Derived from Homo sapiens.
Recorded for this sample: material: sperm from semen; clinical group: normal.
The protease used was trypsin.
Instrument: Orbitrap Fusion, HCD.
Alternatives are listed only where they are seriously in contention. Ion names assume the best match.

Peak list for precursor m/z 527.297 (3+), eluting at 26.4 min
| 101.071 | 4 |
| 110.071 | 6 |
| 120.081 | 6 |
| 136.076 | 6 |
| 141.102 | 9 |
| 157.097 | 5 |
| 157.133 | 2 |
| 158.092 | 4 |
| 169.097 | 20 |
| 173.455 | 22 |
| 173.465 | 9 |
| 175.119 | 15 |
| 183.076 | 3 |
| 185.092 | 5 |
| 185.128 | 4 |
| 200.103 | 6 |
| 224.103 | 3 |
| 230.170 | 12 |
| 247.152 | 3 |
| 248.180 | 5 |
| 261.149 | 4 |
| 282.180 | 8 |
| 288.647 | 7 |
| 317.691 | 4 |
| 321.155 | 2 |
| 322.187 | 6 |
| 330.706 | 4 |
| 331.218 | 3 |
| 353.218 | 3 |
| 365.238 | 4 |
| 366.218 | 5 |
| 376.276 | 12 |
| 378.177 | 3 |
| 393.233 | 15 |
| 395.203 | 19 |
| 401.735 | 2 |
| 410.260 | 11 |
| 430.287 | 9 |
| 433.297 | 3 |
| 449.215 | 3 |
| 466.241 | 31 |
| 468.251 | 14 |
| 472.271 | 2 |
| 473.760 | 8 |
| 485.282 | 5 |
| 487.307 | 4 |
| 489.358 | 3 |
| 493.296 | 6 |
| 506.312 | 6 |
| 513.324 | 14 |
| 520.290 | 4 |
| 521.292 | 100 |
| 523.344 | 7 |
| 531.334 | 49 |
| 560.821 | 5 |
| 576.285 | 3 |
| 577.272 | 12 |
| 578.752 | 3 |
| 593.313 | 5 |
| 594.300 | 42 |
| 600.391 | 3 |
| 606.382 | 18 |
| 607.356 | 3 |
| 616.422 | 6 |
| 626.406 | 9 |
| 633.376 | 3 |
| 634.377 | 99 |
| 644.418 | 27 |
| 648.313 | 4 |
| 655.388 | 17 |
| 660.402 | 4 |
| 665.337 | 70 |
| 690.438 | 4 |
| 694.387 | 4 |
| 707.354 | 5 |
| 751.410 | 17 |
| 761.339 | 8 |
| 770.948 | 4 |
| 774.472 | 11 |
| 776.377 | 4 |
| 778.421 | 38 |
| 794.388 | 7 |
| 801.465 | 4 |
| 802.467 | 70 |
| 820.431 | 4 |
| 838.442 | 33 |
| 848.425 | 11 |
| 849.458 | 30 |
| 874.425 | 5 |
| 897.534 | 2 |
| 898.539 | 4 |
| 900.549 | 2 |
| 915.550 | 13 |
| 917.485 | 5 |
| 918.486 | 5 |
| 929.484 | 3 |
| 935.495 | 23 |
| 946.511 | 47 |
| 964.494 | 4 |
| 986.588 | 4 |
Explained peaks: 175.119 [y1 +R]; 395.203 [y3 +GY]; 466.241 [y4 +A]; 594.300 [y5 +Q]; 665.337 [y6 +A]; 778.421 [y7 +L]; 849.458 [y8 +A]; 946.511 [y9 +P]; 473.760 [y9++]; 393.233 [b1 +[TMT6plex]-Y]; 521.292 [b2 +Q]; 634.377 [b3 +I]; 802.467 [b5 +PA]; 915.550 [b6 +L]; 986.588 [b7 +A]; 158.092 [y1-NH3]; 321.155 [y2-NH3]; 378.177 [y3-NH3]; 449.215 [y4-NH3]; 577.272 [y5-NH3]; 648.313 [y6-NH3]; 929.484 [y9-NH3]; 897.534 [b6-H2O]; 365.238 [a1]; 493.296 [a2]; 606.382 [a3]; 774.472 [a5]; 141.102 [int(PA-CO)]; 157.133 [int(AL-CO)]; 169.097 [int(PA)]; 185.128 [int(AL)]; 200.103 [int(AQ)]; 282.180 [int(IPA)]; 353.218 [int(PALA)]; 101.071 [imm Q]; 136.076 [imm Y]; 230.170 [intact tag]
Top hit: [TMT6plex]-YQIPALAQAGYR, probability 99%
Intensity explained: 61%; From protein: Bifunctional epoxide hydrolase 2 (EPHX2, P34913); Residues: 276-287; Protein's organism: Homo sapiens; Residues whose order the peaks leave open: G10-Y11